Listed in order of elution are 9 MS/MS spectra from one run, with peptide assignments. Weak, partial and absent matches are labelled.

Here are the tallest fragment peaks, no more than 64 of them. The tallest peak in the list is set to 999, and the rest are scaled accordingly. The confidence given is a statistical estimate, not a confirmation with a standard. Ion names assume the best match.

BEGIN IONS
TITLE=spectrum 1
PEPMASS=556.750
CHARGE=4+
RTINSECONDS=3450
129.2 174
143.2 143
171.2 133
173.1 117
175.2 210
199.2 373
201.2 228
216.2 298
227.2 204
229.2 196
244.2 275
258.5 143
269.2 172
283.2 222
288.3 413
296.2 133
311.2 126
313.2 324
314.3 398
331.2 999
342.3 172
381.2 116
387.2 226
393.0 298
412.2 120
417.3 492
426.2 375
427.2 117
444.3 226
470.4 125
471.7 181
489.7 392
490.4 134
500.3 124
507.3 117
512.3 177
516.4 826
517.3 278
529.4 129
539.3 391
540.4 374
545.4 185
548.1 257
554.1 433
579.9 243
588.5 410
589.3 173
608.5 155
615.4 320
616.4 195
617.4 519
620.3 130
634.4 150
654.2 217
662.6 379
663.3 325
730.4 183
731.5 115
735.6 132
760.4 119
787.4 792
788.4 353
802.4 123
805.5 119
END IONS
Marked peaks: 175.2 -> y1; 288.3 -> y2; 417.3 -> y3; 516.4 -> y4; 615.4 -> y5; 730.4 -> y6; 787.4 -> y7; 269.2 -> b2; 620.3 -> b5; 489.7 -> b8^2+; 554.1 -> b9^2+; 634.4 -> b10^2+; 662.6 -> b11^2+; 805.5 -> b14^2+; 545.4 -> b9-H2O^2+; 517.3 -> y4 13C; 788.4 -> y7 13C
Best match: MHVHDENN[Deamidated]EC[Carbamidomethyl]GIGDVVEIR
ID confidence: toss-up
Alternative assignments: MHVHDEN[Deamidated]NEC[Carbamidomethyl]GIGDVVEIR [toss-up]
The peaks do not settle the modification site.

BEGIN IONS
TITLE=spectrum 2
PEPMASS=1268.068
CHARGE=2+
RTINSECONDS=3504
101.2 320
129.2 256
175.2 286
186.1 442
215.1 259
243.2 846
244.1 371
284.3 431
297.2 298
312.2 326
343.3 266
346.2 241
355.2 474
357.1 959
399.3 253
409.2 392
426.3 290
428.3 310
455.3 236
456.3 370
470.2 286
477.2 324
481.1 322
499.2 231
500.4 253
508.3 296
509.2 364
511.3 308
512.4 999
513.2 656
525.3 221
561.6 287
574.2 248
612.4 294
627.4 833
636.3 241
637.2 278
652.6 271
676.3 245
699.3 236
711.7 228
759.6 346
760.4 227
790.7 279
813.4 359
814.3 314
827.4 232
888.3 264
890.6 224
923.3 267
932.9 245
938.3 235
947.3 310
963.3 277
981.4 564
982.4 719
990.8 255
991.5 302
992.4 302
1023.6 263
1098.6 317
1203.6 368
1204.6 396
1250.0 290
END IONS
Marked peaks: 284.3 -> y2; 499.2 -> y4; 612.4 -> y5; 1098.6 -> y9; 947.3 -> y17^2+; 243.2 -> b2; 357.1 -> b3; 456.3 -> b4; 699.3 -> b7; 129.2 -> y1-H2O; 525.3 -> b5-H2O; 215.1 -> a2; 428.3 -> a4; 991.5 -> a9
Best match: LENVSVGC[Carbamidomethyl]C[Carbamidomethyl]GMAGTYGHELTNHK selected as M+1
ID confidence: very likely
Alternative assignments: none close
Bond coverage: 9 of 22
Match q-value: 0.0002

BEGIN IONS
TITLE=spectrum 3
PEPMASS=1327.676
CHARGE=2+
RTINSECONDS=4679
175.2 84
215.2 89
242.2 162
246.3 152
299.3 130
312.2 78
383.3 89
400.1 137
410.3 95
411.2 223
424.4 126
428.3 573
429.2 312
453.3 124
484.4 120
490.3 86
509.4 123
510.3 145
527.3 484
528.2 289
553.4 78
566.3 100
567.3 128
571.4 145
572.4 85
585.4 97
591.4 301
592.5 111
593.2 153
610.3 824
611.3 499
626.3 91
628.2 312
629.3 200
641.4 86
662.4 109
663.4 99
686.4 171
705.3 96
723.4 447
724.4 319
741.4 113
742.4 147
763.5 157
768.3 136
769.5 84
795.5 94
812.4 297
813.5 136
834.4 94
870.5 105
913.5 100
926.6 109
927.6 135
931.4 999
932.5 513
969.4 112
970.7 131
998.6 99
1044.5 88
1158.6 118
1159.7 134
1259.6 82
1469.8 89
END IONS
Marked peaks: 246.3 -> y2; 490.3 -> y4; 591.4 -> y5; 662.4 -> y6; 763.5 -> y7; 834.4 -> y8; 931.4 -> y9; 1044.5 -> y10; 1158.6 -> y12; 1259.6 -> y13; 1469.8 -> y15; 242.2 -> b2; 299.3 -> b3; 428.3 -> b4; 527.3 -> b5; 628.2 -> b6; 741.4 -> b7; 812.4 -> b8; 926.6 -> b10; 410.3 -> b4-H2O; 411.2 -> b4-NH3; 509.4 -> b5-H2O; 510.3 -> b5-NH3; 610.3 -> b6-H2O; 723.4 -> b7-H2O; 795.5 -> b8-NH3; 400.1 -> a4; 969.4 -> a11; 592.5 -> y5 13C; 813.5 -> b8 13C; 932.5 -> y9 13C
Best match: [Delta:H(2)C(2)]-TNGEVTLAGGATSPLTGGLPATATEDVK
ID confidence: very likely
Alternative assignments: none close
Bond coverage: 19 of 27
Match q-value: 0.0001

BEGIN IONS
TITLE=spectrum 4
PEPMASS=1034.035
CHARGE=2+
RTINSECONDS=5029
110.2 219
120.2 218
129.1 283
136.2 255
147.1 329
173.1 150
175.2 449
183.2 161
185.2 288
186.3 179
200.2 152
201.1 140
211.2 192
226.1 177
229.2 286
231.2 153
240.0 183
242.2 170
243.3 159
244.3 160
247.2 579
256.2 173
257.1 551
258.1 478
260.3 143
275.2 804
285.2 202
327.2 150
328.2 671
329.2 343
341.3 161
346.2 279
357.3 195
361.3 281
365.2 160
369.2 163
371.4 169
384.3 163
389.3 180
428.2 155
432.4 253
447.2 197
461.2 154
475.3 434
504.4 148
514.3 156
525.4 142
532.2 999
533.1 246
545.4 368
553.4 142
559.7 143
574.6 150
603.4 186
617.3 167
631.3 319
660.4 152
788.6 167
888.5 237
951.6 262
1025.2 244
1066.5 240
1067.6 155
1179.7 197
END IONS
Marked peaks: 147.1 -> y1; 260.3 -> y2; 361.3 -> y3; 432.4 -> y4; 545.4 -> y5; 660.4 -> y6; 788.6 -> y7; 951.6 -> y8; 1066.5 -> y9; 1179.7 -> y10; 275.2 -> b2; 346.2 -> b3; 475.3 -> b4; 532.2 -> b5; 631.3 -> b6; 888.5 -> b8; 129.1 -> y1-H2O; 242.2 -> y2-H2O; 257.1 -> b2-H2O; 328.2 -> b3-H2O; 514.3 -> b5-H2O; 247.2 -> a2; 447.2 -> a4; 1025.2 -> p-H2O^2+; 120.2 -> Imm-F; 136.2 -> Imm-Y; 533.1 -> b5 13C; 1067.6 -> y9 13C
Best match: [Delta:H(2)C(2)]-FTAEGVQEIDYKDIATLK
ID confidence: very likely
Alternative assignments: none close
Bond coverage: 15 of 17
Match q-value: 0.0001

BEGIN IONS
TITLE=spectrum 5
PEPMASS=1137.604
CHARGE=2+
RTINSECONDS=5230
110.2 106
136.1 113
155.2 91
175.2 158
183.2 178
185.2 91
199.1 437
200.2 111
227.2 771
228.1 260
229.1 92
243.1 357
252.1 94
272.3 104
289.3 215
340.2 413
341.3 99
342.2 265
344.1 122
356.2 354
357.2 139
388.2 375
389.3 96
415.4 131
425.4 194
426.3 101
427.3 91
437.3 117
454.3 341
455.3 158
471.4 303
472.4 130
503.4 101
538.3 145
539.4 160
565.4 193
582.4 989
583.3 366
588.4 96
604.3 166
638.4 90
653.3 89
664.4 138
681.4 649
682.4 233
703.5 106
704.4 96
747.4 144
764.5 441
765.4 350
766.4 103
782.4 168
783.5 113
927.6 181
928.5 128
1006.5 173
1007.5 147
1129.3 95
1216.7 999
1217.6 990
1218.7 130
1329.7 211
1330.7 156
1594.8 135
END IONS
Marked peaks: 175.2 -> y1; 289.3 -> y2; 388.2 -> y3; 604.3 -> y5; 703.5 -> y6; 1006.5 -> y9; 1216.7 -> y11; 1329.7 -> y12; 227.2 -> b2; 340.2 -> b3; 454.3 -> b4; 582.4 -> b5; 681.4 -> b6; 782.4 -> b7; 437.3 -> b4-NH3; 565.4 -> b5-NH3; 664.4 -> b6-NH3; 764.5 -> b7-H2O; 927.6 -> b8-H2O; 199.1 -> a2; 136.1 -> Imm-Y; 389.3 -> y3 13C; 583.3 -> b5 13C; 682.4 -> b6 13C; 1330.7 -> y12 13C
Best match: [Delta:H(2)C(2)]-TVINQVTYLPISSEVTDVNR
ID confidence: very likely
Alternative assignments: none close
Bond coverage: 14 of 19
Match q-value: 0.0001

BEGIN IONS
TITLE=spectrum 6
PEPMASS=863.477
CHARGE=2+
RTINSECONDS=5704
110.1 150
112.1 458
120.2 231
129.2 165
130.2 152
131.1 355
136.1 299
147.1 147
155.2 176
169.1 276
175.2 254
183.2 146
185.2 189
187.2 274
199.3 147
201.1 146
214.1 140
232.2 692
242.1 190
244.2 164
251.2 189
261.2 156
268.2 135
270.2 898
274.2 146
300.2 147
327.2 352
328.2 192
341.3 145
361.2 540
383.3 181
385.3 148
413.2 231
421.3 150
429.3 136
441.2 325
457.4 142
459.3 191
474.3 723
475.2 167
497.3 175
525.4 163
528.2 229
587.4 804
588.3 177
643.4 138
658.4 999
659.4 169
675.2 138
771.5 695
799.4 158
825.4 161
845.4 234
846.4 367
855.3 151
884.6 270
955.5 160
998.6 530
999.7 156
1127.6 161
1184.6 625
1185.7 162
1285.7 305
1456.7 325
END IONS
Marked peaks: 175.2 -> y1; 232.2 -> y2; 361.2 -> y3; 474.3 -> y4; 587.4 -> y5; 658.4 -> y6; 771.5 -> y7; 884.6 -> y8; 998.6 -> y9; 1127.6 -> y10; 1184.6 -> y11; 1285.7 -> y12; 643.4 -> y12^2+; 1456.7 -> y14; 270.2 -> b2; 327.2 -> b3; 441.2 -> b4; 955.5 -> b9; 214.1 -> y2-H2O; 525.4 -> b5-NH3; 825.4 -> b8-NH3; 242.1 -> a2; 413.2 -> a4; 475.2 -> y4 13C; 588.3 -> y5 13C; 659.4 -> y6 13C; 999.7 -> y9 13C; 1185.7 -> y11 13C
Best match: LK[Formyl]GNTGENLLALLEGR
ID confidence: likely
Alternative assignments: [Formyl]-LKGNTGENLLALLEGR [long shot]
The peaks do not settle the modification site.

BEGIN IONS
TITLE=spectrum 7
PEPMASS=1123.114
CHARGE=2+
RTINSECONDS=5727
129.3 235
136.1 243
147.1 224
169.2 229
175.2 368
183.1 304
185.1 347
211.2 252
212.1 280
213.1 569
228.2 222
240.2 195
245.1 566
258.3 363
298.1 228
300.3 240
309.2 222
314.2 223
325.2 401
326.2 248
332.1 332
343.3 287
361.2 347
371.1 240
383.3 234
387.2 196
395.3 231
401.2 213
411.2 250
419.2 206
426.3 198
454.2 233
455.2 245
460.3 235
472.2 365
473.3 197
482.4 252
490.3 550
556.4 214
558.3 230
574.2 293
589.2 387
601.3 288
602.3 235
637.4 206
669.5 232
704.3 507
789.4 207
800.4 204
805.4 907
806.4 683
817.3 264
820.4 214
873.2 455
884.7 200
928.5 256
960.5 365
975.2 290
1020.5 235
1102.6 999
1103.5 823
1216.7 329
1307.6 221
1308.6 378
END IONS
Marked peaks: 147.1 -> y1; 637.4 -> y5; 805.4 -> y7; 1102.6 -> y10; 213.1 -> b2; 185.1 -> a2; 298.1 -> a3; 395.3 -> y3 or a4; 1103.5 -> y10 13C
Best match: VLLPM[Oxidation]SSAVDIPTVPAELFTK selected as M+1
ID confidence: very likely
Alternative assignments: none close
Bond coverage: 5 of 20
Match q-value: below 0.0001

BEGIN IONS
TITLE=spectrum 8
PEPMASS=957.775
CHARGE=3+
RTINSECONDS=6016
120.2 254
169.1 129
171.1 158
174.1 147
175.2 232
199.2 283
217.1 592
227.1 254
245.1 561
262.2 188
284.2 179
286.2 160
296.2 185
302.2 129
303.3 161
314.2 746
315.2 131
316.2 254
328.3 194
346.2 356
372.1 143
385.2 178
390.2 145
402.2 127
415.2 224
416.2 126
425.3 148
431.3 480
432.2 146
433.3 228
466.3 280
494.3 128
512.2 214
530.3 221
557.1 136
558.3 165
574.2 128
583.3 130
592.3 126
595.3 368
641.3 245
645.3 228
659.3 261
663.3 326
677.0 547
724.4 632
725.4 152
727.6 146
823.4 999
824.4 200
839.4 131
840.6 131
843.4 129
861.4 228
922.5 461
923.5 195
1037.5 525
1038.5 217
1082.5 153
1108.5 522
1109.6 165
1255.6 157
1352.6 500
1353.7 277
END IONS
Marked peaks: 175.2 -> y1; 303.3 -> y2; 466.3 -> y3; 595.3 -> y4; 724.4 -> y5; 823.4 -> y6; 922.5 -> y7; 1037.5 -> y8; 1108.5 -> y9; 1255.6 -> y10; 1352.6 -> y11; 677.0 -> y11^2+; 727.6 -> y12^2+; 262.2 -> b2; 390.2 -> b3; 592.3 -> b5; 663.3 -> b6; 861.4 -> b8; 431.3 -> b8^2+; 286.2 -> y2-NH3; 372.1 -> b3-H2O; 574.2 -> b5-H2O; 645.3 -> b6-H2O; 843.4 -> b8-H2O; 120.2 -> Imm-F; 725.4 -> y5 13C; 824.4 -> y6 13C; 923.5 -> y7 13C; 1038.5 -> y8 13C; 1109.6 -> y9 13C; 1353.7 -> y11 13C
Best match: AW[Trp->Kynurenin]QSDAPTPESPFTPFADVVEEYQR
ID confidence: very likely
Alternative assignments: none close
Bond coverage: 17 of 24
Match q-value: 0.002

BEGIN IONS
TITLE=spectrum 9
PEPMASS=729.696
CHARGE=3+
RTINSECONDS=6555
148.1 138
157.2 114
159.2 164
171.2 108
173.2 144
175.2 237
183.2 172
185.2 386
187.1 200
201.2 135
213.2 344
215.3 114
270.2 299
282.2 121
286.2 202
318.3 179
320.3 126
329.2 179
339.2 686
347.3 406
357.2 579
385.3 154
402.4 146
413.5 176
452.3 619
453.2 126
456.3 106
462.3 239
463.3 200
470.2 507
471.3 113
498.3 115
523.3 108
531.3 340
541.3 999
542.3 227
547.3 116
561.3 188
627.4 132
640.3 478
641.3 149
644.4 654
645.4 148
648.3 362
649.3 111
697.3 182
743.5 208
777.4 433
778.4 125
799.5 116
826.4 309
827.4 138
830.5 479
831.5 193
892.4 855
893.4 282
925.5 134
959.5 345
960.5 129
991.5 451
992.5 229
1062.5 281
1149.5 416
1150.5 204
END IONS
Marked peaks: 175.2 -> y1; 347.3 -> y3; 462.3 -> y4; 561.3 -> y5; 648.3 -> y6; 777.4 -> y7; 892.4 -> y8; 991.5 -> y9; 1062.5 -> y10; 1149.5 -> y11; 959.5 -> y19^2+; 213.2 -> b2; 270.2 -> b3; 357.2 -> b4; 470.2 -> b5; 541.3 -> b6; 640.3 -> b7; 697.3 -> b8; 826.4 -> b9; 925.5 -> b10; 157.2 -> y1-H2O; 339.2 -> b4-H2O; 452.3 -> b5-H2O; 523.3 -> b6-H2O; 185.2 -> a2; 329.2 -> y3-H2O or a4; 453.2 -> b5-H2O 13C; 471.3 -> b5 13C; 542.3 -> b6 13C; 641.3 -> b7 13C; 649.3 -> y6 13C; 778.4 -> y7 13C; 827.4 -> b9 13C; 893.4 -> y8 13C; 992.5 -> y9 13C; 1150.5 -> y11 13C
Best match: [Delta:H(2)C(2)]-DAGSIAVGEVISAVDESVDATR
ID confidence: very likely
Alternative assignments: none close
Bond coverage: 19 of 21
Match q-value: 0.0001

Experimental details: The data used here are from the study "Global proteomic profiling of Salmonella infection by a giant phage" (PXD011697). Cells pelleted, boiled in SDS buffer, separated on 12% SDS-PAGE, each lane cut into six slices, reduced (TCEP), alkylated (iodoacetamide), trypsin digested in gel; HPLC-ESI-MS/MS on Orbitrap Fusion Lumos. Peptides were produced with trypsin as the protease. MS/MS acquired on Orbitrap Fusion Lumos. Fragment m/z values are accurate only to about 0.5.